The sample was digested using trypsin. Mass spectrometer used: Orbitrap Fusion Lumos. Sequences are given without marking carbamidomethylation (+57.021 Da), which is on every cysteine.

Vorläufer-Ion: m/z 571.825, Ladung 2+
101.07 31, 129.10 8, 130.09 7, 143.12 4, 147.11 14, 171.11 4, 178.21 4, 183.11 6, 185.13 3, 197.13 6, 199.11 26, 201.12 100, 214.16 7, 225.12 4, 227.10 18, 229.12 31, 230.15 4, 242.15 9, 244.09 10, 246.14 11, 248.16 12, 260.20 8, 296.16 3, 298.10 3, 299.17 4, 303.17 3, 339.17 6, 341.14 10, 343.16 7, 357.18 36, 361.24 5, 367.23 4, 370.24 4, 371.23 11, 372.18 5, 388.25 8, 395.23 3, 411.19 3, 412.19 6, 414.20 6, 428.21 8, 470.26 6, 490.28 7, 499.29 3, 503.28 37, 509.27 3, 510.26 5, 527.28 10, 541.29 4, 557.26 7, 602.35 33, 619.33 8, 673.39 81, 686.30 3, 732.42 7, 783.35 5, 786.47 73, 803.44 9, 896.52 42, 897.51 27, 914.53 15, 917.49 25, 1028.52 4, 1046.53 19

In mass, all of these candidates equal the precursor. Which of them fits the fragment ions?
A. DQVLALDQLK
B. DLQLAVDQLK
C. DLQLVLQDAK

Answer: B
A count of matched b and y ions gives 7 for A, 12 for B and 7 for C.

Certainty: very strong, 99%
Fragment assignments: Q immonium at 101.07, y1-H2O at 129.10, y1-NH3 at 130.09, internal AV-CO at 143.12, y1 at 147.11, internal AV at 171.11, internal LA at 185.13, a2 at 201.12, internal LQ-CO at 214.16, b2 at 229.12, internal LQ at 242.15, internal DQ at 244.09, y2 at 260.20, b3-H2O at 339.17, internal VDQ at 343.16, b3 at 357.18, y3-H2O at 370.24, y3-NH3 at 371.23, y3 at 388.25, internal AVDQ at 414.20, b4 at 470.26, y4 at 503.28, b5 at 541.29, y5 at 602.35, y6 at 673.39, y7 at 786.47, y8-H2O at 896.52, y8-NH3 at 897.51, y8 at 914.53